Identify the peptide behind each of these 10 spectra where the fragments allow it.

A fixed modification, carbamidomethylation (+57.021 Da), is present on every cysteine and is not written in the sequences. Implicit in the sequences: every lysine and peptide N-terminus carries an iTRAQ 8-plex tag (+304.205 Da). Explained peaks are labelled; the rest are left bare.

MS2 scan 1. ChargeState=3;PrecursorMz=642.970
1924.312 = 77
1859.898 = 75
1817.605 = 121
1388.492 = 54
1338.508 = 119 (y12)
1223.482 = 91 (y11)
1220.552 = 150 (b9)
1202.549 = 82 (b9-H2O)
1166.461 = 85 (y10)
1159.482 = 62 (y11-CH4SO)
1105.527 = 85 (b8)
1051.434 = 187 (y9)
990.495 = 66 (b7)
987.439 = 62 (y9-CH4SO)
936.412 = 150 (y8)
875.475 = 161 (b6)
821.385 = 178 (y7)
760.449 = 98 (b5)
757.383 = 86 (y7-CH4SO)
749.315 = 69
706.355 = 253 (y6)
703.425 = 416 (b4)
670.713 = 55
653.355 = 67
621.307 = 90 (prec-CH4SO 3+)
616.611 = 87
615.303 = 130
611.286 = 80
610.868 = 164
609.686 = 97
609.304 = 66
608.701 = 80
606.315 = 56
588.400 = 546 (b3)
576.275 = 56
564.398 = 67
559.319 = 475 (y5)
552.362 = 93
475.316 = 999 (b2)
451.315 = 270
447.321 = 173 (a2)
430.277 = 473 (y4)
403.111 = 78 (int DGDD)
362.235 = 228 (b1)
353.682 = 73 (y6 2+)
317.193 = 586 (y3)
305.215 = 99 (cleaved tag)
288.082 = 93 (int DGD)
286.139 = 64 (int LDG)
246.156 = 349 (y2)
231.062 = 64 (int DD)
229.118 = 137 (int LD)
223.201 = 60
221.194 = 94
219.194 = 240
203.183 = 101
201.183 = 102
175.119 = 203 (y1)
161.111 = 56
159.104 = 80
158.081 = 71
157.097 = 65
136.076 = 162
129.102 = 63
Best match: GLLDGDDDDM(ox)ELAAR as its M+1 isotope (confidence 99%)
Molecular formula: C71[13C]7H128N21[15N]O32S
Monoisotopic mass: 1924.8991 Da
Bonds covered: 14 of 14

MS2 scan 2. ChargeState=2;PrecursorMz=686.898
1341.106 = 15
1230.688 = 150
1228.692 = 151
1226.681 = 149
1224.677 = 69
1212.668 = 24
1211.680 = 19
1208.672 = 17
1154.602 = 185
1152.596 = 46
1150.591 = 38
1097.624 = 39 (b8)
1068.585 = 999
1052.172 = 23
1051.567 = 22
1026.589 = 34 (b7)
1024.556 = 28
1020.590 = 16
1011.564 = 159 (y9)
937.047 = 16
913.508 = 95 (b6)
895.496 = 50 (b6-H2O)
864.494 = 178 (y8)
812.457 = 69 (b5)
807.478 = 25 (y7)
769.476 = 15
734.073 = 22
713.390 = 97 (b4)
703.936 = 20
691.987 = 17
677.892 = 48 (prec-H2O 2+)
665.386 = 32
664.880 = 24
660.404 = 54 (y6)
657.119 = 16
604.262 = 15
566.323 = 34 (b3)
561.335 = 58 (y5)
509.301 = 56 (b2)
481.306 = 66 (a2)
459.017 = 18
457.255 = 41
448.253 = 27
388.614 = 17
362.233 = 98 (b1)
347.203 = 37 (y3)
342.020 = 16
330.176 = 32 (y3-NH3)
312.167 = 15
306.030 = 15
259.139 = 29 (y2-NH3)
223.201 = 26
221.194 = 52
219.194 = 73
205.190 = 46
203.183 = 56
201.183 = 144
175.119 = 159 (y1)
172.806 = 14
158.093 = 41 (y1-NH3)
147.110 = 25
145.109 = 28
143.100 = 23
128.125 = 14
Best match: GFGFVTLATR (confidence 99%)
Molecular formula: C57[13C]7H101N16[15N]O16
Monoisotopic mass: 1371.7817 Da
Bonds covered: 9 of 9

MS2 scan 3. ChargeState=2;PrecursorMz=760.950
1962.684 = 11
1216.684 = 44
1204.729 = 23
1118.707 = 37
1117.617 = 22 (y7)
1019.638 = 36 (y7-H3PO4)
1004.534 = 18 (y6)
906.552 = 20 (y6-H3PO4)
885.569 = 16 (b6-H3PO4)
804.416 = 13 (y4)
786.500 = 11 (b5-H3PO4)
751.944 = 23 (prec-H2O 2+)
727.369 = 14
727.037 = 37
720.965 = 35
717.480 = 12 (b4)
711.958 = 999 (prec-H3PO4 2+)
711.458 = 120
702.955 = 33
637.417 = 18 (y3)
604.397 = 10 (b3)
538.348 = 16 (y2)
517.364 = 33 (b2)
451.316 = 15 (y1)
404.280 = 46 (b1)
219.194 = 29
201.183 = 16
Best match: VLSIS(ph)VSK (confidence 99%)
Molecular formula: C51[13C]14H118N15[15N]2O21P
Monoisotopic mass: 1519.8836 Da
Bonds covered: 7 of 7

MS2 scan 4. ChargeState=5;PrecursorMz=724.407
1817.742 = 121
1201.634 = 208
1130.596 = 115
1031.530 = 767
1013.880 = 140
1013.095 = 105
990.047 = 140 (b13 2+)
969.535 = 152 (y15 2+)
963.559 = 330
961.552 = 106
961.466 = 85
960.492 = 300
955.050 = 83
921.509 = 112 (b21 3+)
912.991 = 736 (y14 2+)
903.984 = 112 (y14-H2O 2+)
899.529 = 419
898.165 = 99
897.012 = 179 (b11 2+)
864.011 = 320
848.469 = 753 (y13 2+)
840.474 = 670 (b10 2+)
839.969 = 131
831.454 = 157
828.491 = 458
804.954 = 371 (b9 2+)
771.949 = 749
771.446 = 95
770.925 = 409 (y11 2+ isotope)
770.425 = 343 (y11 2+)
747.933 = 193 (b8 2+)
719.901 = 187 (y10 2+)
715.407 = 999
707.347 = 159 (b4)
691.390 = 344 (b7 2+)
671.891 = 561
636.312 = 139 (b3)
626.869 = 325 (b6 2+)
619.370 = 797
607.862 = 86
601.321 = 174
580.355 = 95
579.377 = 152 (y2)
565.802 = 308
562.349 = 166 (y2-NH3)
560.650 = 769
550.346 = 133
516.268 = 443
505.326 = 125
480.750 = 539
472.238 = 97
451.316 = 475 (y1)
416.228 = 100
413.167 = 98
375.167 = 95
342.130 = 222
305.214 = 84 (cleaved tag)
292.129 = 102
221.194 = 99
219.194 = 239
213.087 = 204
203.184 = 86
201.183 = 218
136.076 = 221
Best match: SEDALKELNAIEGVTAIRGDAFEQK as its M+1 isotope (confidence 99%)
Molecular formula: C137[13C]21H262N41[15N]3O51
Monoisotopic mass: 3615.9876 Da
Bonds covered: 15 of 24

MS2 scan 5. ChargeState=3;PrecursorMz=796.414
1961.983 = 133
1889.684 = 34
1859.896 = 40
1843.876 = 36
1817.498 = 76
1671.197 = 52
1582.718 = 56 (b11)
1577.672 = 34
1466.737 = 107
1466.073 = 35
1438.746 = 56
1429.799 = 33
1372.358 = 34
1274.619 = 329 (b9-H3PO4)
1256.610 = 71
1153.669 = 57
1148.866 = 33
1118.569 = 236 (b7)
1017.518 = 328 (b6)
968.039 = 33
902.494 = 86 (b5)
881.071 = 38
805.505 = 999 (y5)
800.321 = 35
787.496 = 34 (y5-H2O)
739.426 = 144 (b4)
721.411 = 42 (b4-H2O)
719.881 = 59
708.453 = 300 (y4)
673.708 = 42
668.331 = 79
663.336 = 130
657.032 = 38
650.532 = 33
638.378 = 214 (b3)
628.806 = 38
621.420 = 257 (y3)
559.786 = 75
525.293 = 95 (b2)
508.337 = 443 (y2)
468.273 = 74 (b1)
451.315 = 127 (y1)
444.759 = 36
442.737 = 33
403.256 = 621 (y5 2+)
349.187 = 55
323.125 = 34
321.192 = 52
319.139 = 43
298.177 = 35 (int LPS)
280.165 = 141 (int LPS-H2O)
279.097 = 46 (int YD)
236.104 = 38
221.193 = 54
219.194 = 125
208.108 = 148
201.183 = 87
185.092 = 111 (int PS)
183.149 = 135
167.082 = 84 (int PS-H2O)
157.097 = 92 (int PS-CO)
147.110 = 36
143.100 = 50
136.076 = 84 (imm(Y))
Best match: YGITYDTSS(ph)PLPSLGK (confidence 85%); alternatively YGITYDTS(ph)SPLPSLGK (confidence 10%)
These differ only in where the modification sits.
Molecular formula: C91[13C]14H168N23[15N]2O35P
Monoisotopic mass: 2386.2283 Da
Bonds covered: 12 of 15

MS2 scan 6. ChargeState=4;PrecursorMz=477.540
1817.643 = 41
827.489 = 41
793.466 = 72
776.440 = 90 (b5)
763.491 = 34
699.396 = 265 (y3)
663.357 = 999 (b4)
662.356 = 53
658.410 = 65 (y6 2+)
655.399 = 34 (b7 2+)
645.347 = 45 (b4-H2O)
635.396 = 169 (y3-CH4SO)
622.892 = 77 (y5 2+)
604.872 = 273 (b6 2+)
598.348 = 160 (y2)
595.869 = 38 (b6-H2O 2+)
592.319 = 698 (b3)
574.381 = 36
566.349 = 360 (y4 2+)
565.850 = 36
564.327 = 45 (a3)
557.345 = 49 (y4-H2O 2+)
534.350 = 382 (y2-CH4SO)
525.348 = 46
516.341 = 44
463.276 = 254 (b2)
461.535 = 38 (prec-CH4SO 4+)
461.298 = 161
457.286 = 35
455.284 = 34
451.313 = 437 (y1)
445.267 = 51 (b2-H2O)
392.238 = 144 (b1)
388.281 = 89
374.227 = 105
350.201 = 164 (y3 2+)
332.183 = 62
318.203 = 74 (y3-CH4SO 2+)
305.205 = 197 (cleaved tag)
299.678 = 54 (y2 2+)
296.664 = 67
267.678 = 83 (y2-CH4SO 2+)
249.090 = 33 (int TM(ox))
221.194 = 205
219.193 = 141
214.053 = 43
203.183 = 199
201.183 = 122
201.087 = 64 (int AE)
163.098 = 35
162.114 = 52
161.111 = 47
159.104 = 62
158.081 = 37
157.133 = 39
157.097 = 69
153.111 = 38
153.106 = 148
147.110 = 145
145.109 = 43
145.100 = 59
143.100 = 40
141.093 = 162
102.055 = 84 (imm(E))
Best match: SAEAIKTM(ox)K (confidence 99%)
Molecular formula: C62[13C]21H147N20[15N]3O24S
Monoisotopic mass: 1906.1326 Da
Bonds covered: 8 of 8

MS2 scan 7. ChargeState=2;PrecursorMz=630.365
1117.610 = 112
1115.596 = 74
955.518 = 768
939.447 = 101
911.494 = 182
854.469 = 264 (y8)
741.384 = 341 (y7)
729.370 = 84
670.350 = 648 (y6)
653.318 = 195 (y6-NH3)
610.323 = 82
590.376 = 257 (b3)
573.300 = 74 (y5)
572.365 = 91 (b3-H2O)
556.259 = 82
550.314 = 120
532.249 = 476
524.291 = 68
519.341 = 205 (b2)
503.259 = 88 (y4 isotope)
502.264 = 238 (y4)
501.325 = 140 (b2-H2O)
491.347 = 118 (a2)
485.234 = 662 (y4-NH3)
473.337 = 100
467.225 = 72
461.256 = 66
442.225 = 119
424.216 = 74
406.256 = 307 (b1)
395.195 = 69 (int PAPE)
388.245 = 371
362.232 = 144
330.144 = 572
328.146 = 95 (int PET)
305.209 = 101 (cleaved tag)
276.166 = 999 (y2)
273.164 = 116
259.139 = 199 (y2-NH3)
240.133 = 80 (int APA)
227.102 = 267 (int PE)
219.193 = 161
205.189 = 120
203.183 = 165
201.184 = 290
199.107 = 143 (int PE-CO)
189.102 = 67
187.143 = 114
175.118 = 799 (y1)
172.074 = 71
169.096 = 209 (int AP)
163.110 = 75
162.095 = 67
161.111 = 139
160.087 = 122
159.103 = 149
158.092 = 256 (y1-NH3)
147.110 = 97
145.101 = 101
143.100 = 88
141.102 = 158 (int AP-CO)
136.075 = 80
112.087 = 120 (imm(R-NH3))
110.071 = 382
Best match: TLAPAPETR (confidence 99%)
Molecular formula: C48[13C]7H94N15[15N]O17
Monoisotopic mass: 1258.7188 Da
Bonds covered: 7 of 8

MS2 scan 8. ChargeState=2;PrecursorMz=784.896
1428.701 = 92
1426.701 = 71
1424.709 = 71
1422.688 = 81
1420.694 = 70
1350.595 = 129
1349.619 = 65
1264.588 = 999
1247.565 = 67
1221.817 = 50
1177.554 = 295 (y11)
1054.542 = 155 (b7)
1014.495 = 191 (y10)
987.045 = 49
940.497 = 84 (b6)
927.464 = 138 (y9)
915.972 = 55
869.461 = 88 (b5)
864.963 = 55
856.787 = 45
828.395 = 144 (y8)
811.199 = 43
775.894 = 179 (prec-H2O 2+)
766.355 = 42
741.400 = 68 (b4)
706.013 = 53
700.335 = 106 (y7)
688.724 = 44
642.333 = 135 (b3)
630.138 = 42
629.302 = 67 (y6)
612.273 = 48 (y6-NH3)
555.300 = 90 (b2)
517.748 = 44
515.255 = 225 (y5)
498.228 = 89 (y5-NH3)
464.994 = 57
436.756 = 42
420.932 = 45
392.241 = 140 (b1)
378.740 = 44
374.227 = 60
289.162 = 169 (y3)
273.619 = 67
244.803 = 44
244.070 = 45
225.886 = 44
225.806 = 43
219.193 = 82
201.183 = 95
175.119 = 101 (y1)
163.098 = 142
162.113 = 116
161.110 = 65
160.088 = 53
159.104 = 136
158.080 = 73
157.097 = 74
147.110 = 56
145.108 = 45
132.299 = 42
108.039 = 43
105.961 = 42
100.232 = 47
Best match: SYSVQANPEGGR (confidence 99%)
Molecular formula: C59[13C]7H105N20[15N]O23
Monoisotopic mass: 1567.7897 Da
Bonds covered: 9 of 11

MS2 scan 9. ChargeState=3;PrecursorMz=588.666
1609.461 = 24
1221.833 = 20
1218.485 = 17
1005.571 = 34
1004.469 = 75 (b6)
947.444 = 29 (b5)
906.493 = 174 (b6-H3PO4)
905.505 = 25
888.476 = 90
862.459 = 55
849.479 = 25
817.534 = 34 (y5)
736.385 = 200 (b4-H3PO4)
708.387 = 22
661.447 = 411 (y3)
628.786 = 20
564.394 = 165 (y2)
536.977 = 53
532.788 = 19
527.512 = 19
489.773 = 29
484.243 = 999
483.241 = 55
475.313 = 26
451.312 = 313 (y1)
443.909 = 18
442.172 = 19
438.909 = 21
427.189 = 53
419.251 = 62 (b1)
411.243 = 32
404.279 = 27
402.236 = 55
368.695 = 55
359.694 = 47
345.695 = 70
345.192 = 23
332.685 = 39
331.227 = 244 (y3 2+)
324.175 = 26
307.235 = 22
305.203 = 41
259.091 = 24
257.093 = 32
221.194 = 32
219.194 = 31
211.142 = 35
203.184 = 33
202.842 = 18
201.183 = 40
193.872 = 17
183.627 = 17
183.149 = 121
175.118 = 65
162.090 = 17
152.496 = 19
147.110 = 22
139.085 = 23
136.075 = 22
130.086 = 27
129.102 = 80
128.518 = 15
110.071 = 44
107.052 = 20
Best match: NTS(ph)FIGVPLK (confidence 70%); alternatively NT(ph)SFIGVPLK (confidence 30%)
These differ only in where the modification sits.

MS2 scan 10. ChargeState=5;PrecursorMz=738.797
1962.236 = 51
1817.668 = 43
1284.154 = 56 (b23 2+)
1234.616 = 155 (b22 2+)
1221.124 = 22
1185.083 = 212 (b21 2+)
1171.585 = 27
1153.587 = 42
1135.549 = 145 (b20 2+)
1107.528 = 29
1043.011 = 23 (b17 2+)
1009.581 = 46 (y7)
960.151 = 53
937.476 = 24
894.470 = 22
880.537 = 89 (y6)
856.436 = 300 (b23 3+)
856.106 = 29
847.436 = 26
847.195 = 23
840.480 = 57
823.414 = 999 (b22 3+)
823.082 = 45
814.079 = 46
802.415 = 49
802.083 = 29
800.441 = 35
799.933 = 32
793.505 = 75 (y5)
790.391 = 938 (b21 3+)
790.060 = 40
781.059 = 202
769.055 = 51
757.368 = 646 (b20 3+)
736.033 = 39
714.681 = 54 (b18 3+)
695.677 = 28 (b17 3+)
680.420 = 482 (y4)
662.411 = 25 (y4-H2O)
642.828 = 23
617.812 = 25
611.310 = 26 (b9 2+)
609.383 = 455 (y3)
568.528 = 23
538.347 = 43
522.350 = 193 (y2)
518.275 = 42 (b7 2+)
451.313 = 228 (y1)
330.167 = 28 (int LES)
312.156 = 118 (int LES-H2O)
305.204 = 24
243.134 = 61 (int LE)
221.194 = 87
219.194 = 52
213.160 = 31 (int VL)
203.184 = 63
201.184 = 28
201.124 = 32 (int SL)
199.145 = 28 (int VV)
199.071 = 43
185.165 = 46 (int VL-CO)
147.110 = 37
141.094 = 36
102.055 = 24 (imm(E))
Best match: AGSRPFDADRAGFVM(ox)GEGAGVVVLESLASAK as its M+1 isotope (confidence 99%)
Molecular formula: C147[13C]14H262N44[15N]2O50S
Monoisotopic mass: 3687.9504 Da
Bonds covered: 15 of 30

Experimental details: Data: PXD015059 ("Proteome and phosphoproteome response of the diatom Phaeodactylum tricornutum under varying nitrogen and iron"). Material from Phaeodactylum tricornutum was analysed. Source instrument: LTQ Orbitrap Velos.